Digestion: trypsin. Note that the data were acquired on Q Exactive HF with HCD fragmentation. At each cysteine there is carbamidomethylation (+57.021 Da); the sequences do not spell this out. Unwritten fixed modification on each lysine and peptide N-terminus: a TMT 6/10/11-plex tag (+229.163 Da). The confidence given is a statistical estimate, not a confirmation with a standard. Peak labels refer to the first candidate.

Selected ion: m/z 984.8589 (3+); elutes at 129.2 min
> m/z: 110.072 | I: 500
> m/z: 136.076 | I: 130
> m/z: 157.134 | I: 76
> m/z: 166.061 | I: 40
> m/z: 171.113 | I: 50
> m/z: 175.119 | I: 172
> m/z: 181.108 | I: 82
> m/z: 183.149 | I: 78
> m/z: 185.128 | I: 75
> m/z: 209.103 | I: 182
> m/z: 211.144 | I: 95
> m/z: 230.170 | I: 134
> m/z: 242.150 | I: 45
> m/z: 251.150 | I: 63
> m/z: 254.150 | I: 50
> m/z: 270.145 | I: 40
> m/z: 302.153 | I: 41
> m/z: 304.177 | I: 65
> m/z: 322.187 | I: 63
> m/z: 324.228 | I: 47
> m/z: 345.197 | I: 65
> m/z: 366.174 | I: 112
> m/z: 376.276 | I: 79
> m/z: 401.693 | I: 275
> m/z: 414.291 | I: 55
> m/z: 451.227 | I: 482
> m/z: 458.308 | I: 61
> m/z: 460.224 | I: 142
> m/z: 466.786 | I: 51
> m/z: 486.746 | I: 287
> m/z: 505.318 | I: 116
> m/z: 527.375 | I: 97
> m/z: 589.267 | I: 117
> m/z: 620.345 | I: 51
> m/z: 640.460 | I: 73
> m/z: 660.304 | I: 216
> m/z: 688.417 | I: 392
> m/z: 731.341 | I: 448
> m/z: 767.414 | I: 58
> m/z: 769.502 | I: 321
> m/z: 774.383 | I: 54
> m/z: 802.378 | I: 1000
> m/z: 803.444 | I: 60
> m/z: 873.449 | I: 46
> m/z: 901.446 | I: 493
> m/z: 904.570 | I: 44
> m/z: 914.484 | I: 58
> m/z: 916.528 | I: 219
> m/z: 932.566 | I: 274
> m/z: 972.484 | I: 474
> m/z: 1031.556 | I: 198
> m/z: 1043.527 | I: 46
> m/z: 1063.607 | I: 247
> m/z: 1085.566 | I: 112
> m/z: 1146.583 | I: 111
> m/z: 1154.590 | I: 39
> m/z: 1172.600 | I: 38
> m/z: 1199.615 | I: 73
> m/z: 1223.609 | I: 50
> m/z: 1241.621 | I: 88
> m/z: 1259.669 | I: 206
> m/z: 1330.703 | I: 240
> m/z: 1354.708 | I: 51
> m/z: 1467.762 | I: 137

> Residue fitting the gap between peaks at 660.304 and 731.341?
The gap is 71.037, which matches alanine (A), residue mass 71.037.

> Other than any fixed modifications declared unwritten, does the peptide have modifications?
No, nothing to report.

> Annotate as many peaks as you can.
110.072: H immonium | 157.134: int. AL-CO | 171.113: int. AV | 175.119: y1 | 181.108: int. HA-CO | 185.128: int. AL | 209.103: int. HA | 230.170: cleaved tag | 242.150: int. AAV | 251.150: int. IH | 302.153: int. MVA | 322.187: int. IHA | 345.197: b1 | 458.308: y4 | 460.224: b2 | 589.267: b3 | 660.304: b4 | 688.417: y6 | 731.341: b5 | 774.383: a6 | 802.378: b6 | 803.444: y7 | 873.449: a7 | 901.446: b7 | 916.528: y8 | 972.484: b8 | 1031.556: y9 | 1085.566: b9 | 1146.583: y10 | 1154.590: b10-H2O | 1172.600: b10 | 1241.621: b11-H2O | 1259.669: y11 | 1330.703: y12 | 1354.708: b12-H2O | 1467.762: y13

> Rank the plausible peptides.
DDEAAAVALSSLIHALDDLDMVAIVR, 99%

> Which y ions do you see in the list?
y1, y4, y6, y7, y8, y9, y10, y11, y12 and y13.

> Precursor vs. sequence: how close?
Error +2.4 ppm vs. calculated m/z 984.8565.

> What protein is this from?
X-ray repair cross-complementing protein 5 (XRCC5, P13010), residues 369 to 394.